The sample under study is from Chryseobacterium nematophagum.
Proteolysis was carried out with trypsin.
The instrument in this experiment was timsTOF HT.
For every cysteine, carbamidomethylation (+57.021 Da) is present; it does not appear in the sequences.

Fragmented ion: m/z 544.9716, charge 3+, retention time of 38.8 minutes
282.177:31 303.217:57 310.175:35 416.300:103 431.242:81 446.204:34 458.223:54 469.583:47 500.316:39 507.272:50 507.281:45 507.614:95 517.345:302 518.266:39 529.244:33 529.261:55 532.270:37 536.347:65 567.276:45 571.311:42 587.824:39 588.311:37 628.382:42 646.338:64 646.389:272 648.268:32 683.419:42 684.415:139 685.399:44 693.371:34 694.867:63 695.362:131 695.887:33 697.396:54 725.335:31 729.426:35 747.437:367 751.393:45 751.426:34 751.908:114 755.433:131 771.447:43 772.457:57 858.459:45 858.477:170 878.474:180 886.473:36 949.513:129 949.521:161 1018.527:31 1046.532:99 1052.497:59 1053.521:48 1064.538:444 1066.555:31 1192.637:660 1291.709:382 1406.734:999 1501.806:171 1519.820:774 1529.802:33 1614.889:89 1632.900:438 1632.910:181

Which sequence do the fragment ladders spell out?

The uncharged mass of the precursor at m/z 544.9716 (3+) is 1631.893 Da.

y series, C-terminal residue first, counted from water plus a proton (19.018):
y2 303.217: +284.199 = possibly K + R (order not shown)
y3 416.300: +113.083 = L/I
y4 517.345: +101.045 = T
y5 646.389: +129.044 = E
y6 747.437: +101.048 = T
y7 878.474: +131.037 = M
y8 949.513: +71.039 = A
y9 1064.538: +115.025 = D
y10 1192.637: +128.099 = K
y11 1291.709: +99.072 = V
y12 1406.734: +115.025 = D
y13 1519.820: +113.086 = L/I
Beyond the last y ion, up to the whole peptide (MH+): 113.08 = L/I

The b series is read from the N-terminus and starts from a proton (1.007):
b ion 755.433: +754.426 = a gap (residues unknown)
b ion 886.473: +131.040 = M

Combined: LLDVKDAMTETL<284.199>. These steps give only the mass of each gap. L is written for L/I.

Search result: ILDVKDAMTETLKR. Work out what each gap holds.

KR weighs 284.196, for the gap of 284.199.
The peptide's calculated mass is 1631.892 Da.

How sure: secure
Peak annotations:
303.217,y2
416.300,y3
431.242,y11^3
458.223,int. DVKD
469.583,y12^3
500.316,y4-NH3
507.281,y13^3
517.345,y4
587.824,y10-H2O^2
588.311,y10-NH3^2
628.382,y5-H2O
646.389,y5
694.867,y12-H2O^2
695.362,y12-NH3^2
729.426,y6-H2O
747.437,y6
751.908,y13-NH3^2
755.433,b7
858.477,a8
878.474,y7
886.473,b8
949.513,y8
1046.532,y9-H2O
1064.538,y9
1192.637,y10
1291.709,y11
1406.734,y12
1501.806,y13-H2O
1519.820,y13
1632.900,p